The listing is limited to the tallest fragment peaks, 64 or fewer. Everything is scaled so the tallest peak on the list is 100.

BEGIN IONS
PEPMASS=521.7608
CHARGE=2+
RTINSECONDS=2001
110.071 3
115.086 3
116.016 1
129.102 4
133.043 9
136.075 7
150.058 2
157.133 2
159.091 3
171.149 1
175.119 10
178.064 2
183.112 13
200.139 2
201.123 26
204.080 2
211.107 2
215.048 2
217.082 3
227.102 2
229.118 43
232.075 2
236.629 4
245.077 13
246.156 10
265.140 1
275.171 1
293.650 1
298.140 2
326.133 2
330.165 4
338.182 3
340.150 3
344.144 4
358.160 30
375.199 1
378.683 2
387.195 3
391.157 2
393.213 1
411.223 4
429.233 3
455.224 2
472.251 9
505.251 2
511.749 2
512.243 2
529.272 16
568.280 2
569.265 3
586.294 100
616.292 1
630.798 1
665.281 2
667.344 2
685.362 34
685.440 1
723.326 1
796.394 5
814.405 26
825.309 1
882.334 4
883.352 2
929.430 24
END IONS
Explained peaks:
* 175.119 = y1 +R
* 246.156 = y2 +A
* 375.199 = y3 +E
* 472.251 = y4 +P
* 529.272 = y5 +G
* 265.140 = y5++
* 586.294 = y6 +G
* 293.650 = y6++
* 685.362 = y7 +V
* 814.405 = y8 +E
* 929.430 = y9 +D
* 229.118 = b2 +LD
* 358.160 = b3 +E
* 455.224 = y4-NH3
* 512.243 = y5-NH3
* 568.280 = y6-H2O
* 569.265 = y6-NH3
* 796.394 = y8-H2O
* 211.107 = b2-H2O
* 340.150 = b3-H2O
* 201.123 = a2
* 330.165 = a3
* 217.082 = int(DE-CO)
* 227.102 = int(PE)
* 245.077 = int(DE)
* 298.140 = int(PEA)
* 326.133 = int(DEV-H2O)
* 344.144 = int(DEV)
Ranked matches:
* LDEVGGPEAR - firm
Chemical formula: C43H71N13O17; Precursor mass error: -2.0 ppm; Share of listed intensity explained: 79%; Order taken from the database: none

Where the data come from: Recorded for this sample: organism: Brassica napus; material: rapeseed protein isolate; extract: alkaline extraction, acid precipitation, soluble at pH 7.2, ultrafiltration 3 kDa. The protease used was trypsin. Measured on Orbitrap Exploris 480 (HCD).